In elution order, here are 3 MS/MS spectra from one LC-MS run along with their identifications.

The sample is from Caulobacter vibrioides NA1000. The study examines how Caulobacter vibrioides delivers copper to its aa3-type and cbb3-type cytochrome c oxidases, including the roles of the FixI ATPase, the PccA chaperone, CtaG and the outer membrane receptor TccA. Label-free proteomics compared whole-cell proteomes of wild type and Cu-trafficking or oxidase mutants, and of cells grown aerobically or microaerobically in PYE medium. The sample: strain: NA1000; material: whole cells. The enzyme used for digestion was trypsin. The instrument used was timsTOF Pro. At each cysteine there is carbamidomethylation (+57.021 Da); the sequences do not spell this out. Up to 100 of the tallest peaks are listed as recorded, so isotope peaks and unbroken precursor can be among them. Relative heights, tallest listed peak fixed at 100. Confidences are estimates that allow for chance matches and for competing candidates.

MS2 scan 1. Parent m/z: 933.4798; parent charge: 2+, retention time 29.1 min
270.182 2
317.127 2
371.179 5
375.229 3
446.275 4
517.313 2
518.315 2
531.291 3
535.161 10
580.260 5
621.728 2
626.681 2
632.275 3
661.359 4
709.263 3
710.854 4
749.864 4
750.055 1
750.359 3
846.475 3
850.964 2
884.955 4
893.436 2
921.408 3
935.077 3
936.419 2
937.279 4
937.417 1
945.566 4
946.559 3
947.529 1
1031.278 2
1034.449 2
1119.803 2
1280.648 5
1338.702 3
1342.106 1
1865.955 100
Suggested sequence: VAVVCGYGDVGKGSAASLR (90%)
Ions assigned:
y3	375.229
y4	446.275
y5	517.313
y7	661.359
y9	846.475
y10	945.566
y13	1280.648
b3	270.182
b9	921.408
b15++	710.854
prec	1865.955

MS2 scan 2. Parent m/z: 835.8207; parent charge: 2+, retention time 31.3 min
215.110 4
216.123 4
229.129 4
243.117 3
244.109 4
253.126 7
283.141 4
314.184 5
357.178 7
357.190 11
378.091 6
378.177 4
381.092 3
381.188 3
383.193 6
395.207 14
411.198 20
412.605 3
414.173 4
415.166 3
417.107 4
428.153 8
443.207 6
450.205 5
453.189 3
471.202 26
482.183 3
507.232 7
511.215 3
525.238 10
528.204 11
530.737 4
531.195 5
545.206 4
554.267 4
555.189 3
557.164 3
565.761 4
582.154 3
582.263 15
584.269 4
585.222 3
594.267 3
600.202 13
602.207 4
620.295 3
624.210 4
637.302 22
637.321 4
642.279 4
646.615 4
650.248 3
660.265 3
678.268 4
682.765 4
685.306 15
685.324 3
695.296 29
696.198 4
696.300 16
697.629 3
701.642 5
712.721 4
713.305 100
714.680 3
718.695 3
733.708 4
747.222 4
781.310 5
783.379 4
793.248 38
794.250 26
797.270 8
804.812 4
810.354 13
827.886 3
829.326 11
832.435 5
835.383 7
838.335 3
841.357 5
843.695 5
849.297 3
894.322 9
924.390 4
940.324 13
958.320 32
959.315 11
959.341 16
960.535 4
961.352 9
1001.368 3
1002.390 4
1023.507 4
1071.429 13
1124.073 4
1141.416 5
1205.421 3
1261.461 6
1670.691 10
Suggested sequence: GGGAPAGGGMPGGM[+15.9949]GDM[+15.9949]DF (90%)
Ions assigned:
y3	428.153
y5	600.202
y6	747.222
y9	958.320
b6	411.198
b8	525.238
b9	582.263
b10	713.305
b11	810.354
b13	924.390
b14	1071.429
y8-CH4SO	797.270
y9-CH4SO	894.322
y9-H2O	940.324
b7-H2O	450.205
b8-H2O	507.232
b10-H2O	695.296
a9	554.267
a10	685.306
int GGAP	283.141
int PAGGGM	471.202
b10-H2O isotope	696.300
y9 isotope	959.315

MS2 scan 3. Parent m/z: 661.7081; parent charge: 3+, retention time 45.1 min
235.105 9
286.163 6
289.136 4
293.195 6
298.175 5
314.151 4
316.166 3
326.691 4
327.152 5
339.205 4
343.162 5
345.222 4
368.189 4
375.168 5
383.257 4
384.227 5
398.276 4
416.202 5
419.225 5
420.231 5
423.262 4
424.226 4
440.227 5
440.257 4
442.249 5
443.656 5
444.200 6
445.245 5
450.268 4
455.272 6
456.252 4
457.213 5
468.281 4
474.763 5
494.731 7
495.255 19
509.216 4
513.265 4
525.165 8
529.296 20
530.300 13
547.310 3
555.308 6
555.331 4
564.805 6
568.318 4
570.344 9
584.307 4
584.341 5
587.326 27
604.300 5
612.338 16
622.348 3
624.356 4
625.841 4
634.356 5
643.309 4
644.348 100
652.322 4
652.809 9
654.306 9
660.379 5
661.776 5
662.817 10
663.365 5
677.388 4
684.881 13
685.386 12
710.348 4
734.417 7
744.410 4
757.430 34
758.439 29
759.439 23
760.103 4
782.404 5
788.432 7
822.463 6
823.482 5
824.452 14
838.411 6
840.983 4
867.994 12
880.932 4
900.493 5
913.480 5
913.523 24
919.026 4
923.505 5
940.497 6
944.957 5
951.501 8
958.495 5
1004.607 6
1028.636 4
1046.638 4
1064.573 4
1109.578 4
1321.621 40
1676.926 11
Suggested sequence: ASFPLVPGSTIGVLGGGQLGR (90%)
Ions assigned:
y3	345.222
y6	587.326
y7	644.348
y8	757.430
y10	913.523
y15++	684.881
y16++	734.417
y4-H2O	455.272
y4-NH3	456.252
y12-H2O++	555.331
int PGST	343.162
int SFPL	445.245
int PGSTIG	513.265
y15++ isotope	685.386
y8 isotope	758.439
y8 2nd isotope	759.439